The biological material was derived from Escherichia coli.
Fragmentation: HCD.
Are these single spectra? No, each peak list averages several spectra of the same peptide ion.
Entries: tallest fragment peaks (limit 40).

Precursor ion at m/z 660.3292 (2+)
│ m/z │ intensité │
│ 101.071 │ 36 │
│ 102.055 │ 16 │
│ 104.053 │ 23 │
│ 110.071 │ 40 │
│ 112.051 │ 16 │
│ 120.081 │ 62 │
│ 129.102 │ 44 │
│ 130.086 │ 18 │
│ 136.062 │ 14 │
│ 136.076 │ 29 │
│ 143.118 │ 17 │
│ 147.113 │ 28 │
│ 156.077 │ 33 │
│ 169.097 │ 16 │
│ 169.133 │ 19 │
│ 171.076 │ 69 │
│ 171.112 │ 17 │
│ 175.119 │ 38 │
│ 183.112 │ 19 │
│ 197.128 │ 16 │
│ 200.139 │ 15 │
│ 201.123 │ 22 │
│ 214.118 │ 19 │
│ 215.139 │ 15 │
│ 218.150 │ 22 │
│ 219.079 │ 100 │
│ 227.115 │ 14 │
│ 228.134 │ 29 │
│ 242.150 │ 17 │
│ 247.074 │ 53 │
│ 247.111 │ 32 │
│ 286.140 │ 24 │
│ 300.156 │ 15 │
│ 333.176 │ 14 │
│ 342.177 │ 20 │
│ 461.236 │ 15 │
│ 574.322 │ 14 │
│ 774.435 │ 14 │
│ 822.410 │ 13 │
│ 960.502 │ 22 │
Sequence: DMLGESLIQDAK (0.99)
Chemical formula: C55H94N14O21S | Calculated mass: 1318.6439 Da | Matched intensity: 45% | Residues the ladder does not order: D1-M2, G4-E5, S6-L7
Fragment matches: immonium Q = 101.071 | immonium E = 102.055 | immonium M = 104.053 | y(1)-H2O = 129.102 | y(1)-NH3 = 130.086 | y(1) = 147.113 | y(2)-H2O = 200.139 | y(2)-NH3 = 201.123 | y(2) = 218.150 | a(2) = 219.079 | b(2) = 247.074 | internal LGE = 300.156 | y(3) = 333.176 | y(4) = 461.236 | y(5) = 574.322 | y(7) = 774.435 | y(9) = 960.502